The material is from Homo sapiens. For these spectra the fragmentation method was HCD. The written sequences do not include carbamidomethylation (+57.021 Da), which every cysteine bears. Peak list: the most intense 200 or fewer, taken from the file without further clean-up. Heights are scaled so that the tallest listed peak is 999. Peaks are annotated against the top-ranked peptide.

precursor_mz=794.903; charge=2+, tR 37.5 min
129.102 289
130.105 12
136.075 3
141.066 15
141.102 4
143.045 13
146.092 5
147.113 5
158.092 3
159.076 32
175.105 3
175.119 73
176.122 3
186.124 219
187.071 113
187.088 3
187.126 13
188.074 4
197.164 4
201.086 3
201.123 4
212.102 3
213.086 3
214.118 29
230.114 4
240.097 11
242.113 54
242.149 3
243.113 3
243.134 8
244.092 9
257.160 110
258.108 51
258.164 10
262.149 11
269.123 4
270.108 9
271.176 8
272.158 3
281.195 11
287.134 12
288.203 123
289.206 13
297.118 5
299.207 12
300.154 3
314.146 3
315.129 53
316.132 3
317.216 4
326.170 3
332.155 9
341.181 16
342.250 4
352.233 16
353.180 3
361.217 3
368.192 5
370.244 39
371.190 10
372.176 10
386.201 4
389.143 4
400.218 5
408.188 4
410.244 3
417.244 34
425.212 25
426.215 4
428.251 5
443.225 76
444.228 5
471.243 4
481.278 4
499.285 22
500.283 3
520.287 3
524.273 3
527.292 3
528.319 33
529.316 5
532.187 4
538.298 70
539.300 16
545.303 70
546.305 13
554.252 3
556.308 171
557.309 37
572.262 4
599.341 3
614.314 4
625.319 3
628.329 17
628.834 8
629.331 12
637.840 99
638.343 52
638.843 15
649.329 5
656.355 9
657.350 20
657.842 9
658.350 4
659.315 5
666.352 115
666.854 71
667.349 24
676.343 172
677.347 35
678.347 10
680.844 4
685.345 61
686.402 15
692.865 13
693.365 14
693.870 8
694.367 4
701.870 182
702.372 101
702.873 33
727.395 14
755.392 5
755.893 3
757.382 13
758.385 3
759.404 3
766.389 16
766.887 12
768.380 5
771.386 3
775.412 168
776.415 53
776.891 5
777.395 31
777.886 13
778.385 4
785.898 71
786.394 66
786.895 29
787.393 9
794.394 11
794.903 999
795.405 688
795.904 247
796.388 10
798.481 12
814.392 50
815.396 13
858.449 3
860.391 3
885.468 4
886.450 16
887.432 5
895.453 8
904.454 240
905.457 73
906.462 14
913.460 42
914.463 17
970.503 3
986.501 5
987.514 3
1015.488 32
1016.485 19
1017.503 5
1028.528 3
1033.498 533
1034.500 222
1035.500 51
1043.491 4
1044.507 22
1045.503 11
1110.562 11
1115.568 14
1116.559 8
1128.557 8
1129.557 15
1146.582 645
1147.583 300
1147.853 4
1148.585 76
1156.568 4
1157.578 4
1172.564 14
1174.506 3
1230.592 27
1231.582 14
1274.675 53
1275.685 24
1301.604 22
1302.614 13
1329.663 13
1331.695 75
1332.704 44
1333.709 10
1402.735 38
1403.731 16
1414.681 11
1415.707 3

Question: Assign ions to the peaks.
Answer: 175.119 -> y1, 288.203 -> y2, 417.244 -> y3, 545.303 -> y4, 676.343 -> y5, 775.412 -> y6, 904.454 -> y7, 1033.498 -> y8, 1146.582 -> y9, 1274.675 -> y10, 637.840 -> y10^2, 1331.695 -> y11, 666.352 -> y11^2, 1402.735 -> y12, 701.870 -> y12^2, 766.389 -> y13^2, 187.071 -> b2, 258.108 -> b3, 315.129 -> b4, 443.225 -> b5, 556.308 -> b6, 685.345 -> b7, 814.392 -> b8, 913.460 -> b9, 1044.507 -> b10, 1172.564 -> b11, 1301.604 -> b12, 1414.681 -> b13, 158.092 -> y1-NH3, 271.176 -> y2-NH3, 400.218 -> y3-NH3, 527.292 -> y4-H2O, 659.315 -> y5-NH3, 886.450 -> y7-H2O, 887.432 -> y7-NH3, 1015.488 -> y8-H2O, 1129.557 -> y9-NH3, 657.350 -> y11-H2O^2, 657.842 -> y11-NH3^2, 692.865 -> y12-H2O^2, 757.382 -> y13-H2O^2, 240.097 -> b3-H2O, 297.118 -> b4-H2O, 425.212 -> b5-H2O, 538.298 -> b6-H2O, 895.453 -> b9-H2O, 159.076 -> a2, 230.114 -> a3, 287.134 -> a4, 786.394 -> a8, 885.468 -> a9, 785.898 -> precursor-H2O^2, 794.903 -> precursor^2, 186.124 -> int GK, 201.086 -> int EA, 243.134 -> int LE, 257.160 -> int AGK, 299.207 -> int GKL, 353.180 -> int QEL-H2O, 370.244 -> int AGKL, 371.190 -> int QEL, 372.176 -> int LEE, 386.201 -> int EAGK, 428.251 -> int GKLE, 471.243 -> int LEEV, 176.122 -> y1 13C, 187.126 -> int GK 13C, 188.074 -> b2 13C, 258.164 -> int AGK 13C, 289.206 -> y2 13C, 316.132 -> b4 13C, 426.215 -> b5-H2O 13C, 444.228 -> b5 13C, 539.300 -> b6-H2O 13C, 546.305 -> y4 13C, 557.309 -> b6 13C, 638.343 -> y10^2 13C, 638.843 -> y10^2 13C2, 658.350 -> y11-NH3^2 13C, 666.854 -> y11^2 13C, 677.347 -> y5 13C, 678.347 -> y5 13C2, 693.365 -> y12-H2O^2 13C, 693.870 -> y12-H2O^2 13C2, 694.367 -> y12-H2O^2 13C3, 702.372 -> y12^2 13C, 702.873 -> y12^2 13C2, 766.887 -> y13^2 13C, 776.415 -> y6 13C, 787.393 -> a8 13C, 795.405 -> precursor^2 13C, 795.904 -> precursor^2 13C2, 815.396 -> b8 13C, 905.457 -> y7 13C, 906.462 -> y7 13C2, 914.463 -> b9 13C, 1016.485 -> y8-H2O 13C, 1034.500 -> y8 13C, 1035.500 -> y8 13C2, 1045.503 -> b10 13C, 1147.583 -> y9 13C, 1148.585 -> y9 13C2, 1275.685 -> y10 13C, 1302.614 -> b12 13C, 1332.704 -> y11 13C, 1333.709 -> y11 13C2, 1403.731 -> y12 13C

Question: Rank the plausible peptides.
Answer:
1. GEAGKLEEVMQELR, probability 99%

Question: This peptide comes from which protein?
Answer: Coronin-1B (CORO1B, Q9BR76), residues 448 to 461.

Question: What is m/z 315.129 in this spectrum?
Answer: The peak at m/z 315.129 is assigned to b4, which represents the first 4 residues (GEAG), charge 1+.

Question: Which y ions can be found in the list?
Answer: y1, y2, y3, y4, y5, y6, y7, y8, y9, y10, y11, y12 and y13.